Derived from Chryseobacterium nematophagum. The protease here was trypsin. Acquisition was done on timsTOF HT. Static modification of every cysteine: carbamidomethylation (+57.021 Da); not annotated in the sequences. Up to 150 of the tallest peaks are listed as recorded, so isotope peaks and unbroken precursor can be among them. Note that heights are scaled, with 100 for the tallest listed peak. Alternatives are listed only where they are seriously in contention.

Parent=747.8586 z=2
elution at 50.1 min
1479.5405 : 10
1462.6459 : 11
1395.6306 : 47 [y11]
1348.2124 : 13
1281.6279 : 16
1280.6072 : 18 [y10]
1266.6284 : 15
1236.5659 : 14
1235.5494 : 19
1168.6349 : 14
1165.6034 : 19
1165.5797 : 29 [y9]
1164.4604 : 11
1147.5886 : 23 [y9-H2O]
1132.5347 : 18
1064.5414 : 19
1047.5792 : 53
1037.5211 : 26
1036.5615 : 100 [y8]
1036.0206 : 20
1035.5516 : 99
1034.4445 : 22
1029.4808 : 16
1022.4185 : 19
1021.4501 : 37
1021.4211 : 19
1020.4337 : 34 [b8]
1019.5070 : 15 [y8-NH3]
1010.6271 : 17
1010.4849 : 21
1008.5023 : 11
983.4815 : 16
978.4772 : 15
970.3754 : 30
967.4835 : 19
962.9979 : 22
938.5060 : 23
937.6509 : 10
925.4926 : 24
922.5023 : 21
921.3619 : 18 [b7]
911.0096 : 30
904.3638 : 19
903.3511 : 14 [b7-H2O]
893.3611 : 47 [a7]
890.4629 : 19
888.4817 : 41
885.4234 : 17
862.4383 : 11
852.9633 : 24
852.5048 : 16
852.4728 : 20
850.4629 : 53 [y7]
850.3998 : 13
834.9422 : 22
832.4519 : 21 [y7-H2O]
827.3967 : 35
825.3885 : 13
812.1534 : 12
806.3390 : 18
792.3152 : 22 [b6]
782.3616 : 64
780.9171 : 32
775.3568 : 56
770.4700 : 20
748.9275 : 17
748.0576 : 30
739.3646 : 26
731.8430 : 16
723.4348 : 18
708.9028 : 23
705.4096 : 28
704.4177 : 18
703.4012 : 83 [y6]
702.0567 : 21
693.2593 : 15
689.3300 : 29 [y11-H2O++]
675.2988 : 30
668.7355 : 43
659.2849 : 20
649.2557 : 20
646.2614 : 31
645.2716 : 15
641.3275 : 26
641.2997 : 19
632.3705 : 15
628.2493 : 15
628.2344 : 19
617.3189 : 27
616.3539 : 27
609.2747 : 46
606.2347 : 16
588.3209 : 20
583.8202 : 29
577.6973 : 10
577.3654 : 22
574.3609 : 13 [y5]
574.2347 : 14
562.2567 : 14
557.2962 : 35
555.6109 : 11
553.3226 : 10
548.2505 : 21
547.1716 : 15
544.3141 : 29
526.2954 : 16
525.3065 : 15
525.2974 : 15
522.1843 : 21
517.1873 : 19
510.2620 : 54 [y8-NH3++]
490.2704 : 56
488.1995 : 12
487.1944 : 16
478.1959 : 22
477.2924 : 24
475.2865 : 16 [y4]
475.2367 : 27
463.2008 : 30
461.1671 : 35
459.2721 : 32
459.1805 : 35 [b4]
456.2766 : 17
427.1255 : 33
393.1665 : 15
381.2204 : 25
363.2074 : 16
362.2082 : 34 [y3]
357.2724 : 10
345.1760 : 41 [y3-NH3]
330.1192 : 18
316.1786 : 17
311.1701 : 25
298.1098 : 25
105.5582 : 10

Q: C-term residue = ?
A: Lysine (K)

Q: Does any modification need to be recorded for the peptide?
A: No, none to report.

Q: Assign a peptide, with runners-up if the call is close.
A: VDDEWFEVITNK
Match probability: 99%
Runners-up: none close

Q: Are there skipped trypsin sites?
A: Count: 0.

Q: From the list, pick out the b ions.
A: b4, b6, b7 and b8.

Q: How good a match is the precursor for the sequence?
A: Computed m/z 747.8592, giving -0.8 ppm error.